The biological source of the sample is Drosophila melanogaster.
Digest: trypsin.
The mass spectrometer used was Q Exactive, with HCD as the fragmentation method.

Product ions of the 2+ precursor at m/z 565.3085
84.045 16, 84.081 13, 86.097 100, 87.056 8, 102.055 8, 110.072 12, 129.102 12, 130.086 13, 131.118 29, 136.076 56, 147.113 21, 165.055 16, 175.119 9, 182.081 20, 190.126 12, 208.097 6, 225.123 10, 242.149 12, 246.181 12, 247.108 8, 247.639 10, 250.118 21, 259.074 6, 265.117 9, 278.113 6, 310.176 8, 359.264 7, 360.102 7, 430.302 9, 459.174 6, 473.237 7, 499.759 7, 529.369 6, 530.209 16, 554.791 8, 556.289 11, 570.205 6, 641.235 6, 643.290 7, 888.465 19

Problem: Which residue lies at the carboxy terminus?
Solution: Lysine (K)

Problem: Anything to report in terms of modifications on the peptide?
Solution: No modifications to list.

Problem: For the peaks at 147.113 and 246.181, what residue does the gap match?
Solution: The spacing comes out at 99.068. That corresponds to valine (V), residue mass 99.068.

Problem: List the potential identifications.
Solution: LQDEDVAIVK
Certainty: 99%

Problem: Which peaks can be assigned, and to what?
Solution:
imm(E-H2O) 84.045
imm(K-NH3) 84.081
imm(L/I) 86.097
imm(E) 102.055
y1-H2O 129.102
y1-NH3 130.086
y1 147.113
b2-NH3 225.123
b2 242.149
y2 246.181
y3 359.264
DED internal 360.102
y4 430.302
DEDV internal 459.174
y9-H2O++ 499.759
y5 529.369
y8 888.465

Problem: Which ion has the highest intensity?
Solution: Peak m/z 86.097 -> imm(L/I): the immonium ion of leucine or isoleucine.

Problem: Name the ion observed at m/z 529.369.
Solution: That peak, m/z 529.369, is y5: the last 5 residues (VAIVK), charge 1+.

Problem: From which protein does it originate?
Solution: Protein disulfide-isomerase (Q9TWZ1), residues 411 to 420 (shared; other genes: 1).